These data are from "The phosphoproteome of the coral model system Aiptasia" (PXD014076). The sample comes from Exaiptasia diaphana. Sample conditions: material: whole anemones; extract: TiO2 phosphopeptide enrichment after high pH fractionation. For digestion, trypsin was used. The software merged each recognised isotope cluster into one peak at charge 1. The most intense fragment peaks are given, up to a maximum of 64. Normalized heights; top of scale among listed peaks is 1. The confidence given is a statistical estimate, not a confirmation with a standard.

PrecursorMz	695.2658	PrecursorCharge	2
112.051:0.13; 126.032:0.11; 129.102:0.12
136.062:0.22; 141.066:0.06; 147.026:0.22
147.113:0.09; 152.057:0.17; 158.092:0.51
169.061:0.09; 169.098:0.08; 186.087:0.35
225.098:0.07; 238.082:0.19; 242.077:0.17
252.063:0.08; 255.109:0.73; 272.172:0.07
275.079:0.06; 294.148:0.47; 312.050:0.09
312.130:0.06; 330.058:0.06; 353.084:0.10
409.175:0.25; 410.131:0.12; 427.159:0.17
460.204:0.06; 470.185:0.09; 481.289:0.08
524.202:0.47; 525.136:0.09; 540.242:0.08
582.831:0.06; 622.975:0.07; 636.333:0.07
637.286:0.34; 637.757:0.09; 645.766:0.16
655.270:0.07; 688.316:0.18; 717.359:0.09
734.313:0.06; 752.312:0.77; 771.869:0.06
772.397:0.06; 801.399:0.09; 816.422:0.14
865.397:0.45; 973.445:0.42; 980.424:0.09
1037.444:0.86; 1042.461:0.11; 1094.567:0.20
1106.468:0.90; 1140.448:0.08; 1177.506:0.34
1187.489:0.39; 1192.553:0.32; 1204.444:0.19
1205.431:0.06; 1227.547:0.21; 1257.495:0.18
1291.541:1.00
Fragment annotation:
y1 +K: 147.113
y2 +M(ox): 294.148
y3 +D: 409.175
y4 +D: 524.202
y5 +I: 637.286
y6 +D: 752.312
y7 +I: 865.397
y8 +D: 980.424
y9 +G: 1037.444
y10 +S(ph): 1204.444
b2 +NA: 186.087
b3 +S(ph): 353.084
b5 +GD: 525.136
y1-H2O: 129.102
y4-CH4SO: 460.204
y6-CH4SO: 688.316
y7-CH4SO: 801.399
y9-CH4SO: 973.445
y10-H3PO4: 1106.468
y10-CH4SO: 1140.448
y11-H3PO4: 1177.506
b2-NH3: 169.061
b3-H3PO4: 255.109
b4-H3PO4: 312.130
b5-H3PO4: 427.159
b6-H3PO4: 540.242
b7-H3PO4: 655.270
a2: 158.092
Match: NAS(ph)GDIDIDDM(ox)K (99%)
Mods: phosphorylation on S3 and oxidation on M11
Molecular formula: C51H85N14O27PS
Monoisotopic mass: 1388.5167 Da
Precursor error: +0.3 ppm
Explained intensity: 61%
Bond coverage: 10 of 11
Source protein: E1 ubiquitin-activating enzyme (A0A913XYA1)
Organism: Exaiptasia diaphana
Neutral mass: 1388.517 Da